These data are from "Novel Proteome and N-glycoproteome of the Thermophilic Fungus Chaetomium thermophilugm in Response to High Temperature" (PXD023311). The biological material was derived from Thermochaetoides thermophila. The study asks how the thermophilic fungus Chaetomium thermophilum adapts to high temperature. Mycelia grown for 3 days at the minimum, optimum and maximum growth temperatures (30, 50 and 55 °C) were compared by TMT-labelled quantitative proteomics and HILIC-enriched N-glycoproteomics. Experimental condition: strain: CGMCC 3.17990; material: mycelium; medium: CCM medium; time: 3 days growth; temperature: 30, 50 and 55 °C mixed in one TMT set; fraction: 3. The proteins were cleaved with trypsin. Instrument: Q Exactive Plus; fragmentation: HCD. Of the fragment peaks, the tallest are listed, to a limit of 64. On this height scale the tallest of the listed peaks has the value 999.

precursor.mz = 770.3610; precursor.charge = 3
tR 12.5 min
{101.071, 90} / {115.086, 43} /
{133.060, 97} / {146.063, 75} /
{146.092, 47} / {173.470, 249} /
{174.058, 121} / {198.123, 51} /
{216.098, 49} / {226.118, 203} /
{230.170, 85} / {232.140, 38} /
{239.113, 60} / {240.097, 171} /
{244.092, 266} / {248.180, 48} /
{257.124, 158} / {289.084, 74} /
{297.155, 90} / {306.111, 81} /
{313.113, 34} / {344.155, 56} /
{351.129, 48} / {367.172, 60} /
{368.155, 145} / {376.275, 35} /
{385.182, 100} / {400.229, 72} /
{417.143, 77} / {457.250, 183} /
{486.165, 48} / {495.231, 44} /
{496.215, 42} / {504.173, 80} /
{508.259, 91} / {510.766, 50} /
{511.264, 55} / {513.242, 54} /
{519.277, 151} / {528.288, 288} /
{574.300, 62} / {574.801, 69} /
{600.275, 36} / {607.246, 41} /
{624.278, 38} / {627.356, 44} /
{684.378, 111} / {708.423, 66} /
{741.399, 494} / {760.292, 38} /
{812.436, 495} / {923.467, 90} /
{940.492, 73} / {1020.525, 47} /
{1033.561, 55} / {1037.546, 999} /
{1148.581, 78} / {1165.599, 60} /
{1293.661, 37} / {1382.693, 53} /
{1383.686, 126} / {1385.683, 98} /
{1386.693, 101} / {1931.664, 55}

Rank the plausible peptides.
(+42.01)-MDQSQQQQQQPQAGGVAGPAGR
Probability correct: 99%
Alternatives: -

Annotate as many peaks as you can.
y12 1037.546 | y10 812.436 | y9 741.399 | y6 528.288 | int DQ 244.092 | int QP 226.118 | y5 457.250 | int QQ 257.124 | y12^2 519.277 | b1 174.058 | y8 684.378 | int QQQ 385.182 | Imm-Q 101.071 | y11-17 923.467 | int PQA 297.155 | b4 504.173 | y13-17 1148.581 | b3 417.143 | a1 146.063 | b2 289.084 | y11 940.492 | y4 400.229 | y13 1165.599 | int QSQ 344.155 | y6-17 511.264 | int QQQQ 513.242 | int QP-28 198.123 | y12-17^2 510.766 | int QS 216.098 | b4-18 486.165 | y12-17 1020.525 | y7 627.356 | y2 232.140 | b6 760.292 | y14 1293.661

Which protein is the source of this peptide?
RNB domain-containing protein (CTHT_0027950, G0S7F4, Chaetomium thermophilum), residues 1 to 22.

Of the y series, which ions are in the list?
y2, y4, y5, y6, y7, y8, y9, y10, y11, y12, y13 and y14.

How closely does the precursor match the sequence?
The deviation from the calculated m/z of 770.3611 is -0.1 ppm.